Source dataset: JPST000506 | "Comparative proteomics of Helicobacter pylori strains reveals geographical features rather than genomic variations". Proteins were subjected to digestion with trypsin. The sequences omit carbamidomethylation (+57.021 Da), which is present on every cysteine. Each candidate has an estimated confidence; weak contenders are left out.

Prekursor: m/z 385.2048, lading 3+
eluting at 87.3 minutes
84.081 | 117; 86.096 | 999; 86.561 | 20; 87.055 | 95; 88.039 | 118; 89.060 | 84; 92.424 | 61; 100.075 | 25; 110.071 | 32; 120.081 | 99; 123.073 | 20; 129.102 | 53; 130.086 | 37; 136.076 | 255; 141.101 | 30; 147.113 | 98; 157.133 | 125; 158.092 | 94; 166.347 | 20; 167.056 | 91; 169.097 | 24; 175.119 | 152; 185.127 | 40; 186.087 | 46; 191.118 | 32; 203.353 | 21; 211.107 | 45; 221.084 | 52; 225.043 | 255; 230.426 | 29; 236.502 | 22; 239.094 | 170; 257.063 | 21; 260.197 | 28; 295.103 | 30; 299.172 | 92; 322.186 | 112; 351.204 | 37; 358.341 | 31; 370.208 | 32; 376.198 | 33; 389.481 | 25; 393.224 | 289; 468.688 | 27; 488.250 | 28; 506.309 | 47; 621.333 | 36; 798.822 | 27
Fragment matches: [(175.119, "y1 +R"), (322.186, "y2 +F"), (393.224, "y3 +A"), (506.309, "y4 +I"), (621.333, "y5 +D"), (185.127, "b2 +AL"), (299.172, "b3 +N"), (370.208, "b4 +A"), (158.092, "y1-NH3"), (376.198, "y3-NH3"), (157.133, "a2"), (186.087, "NA internal"), (86.096, "imm L/I"), (87.055, "imm N"), (88.039, "imm D"), (120.081, "imm F"), (136.076, "imm Y")]
Peptide matches:
1. ALNAYDIAFR (prob. 99%)
Modifications: none
Molecular formula: C53H80N14O15
Calculated monoisotopic mass: 1152.5928 Da
Explained intensity: 63%
Taxon: Helicobacter pylori
Precursor neutral mass: 1152.593 Da
Residues whose order the peaks leave open: A1-L2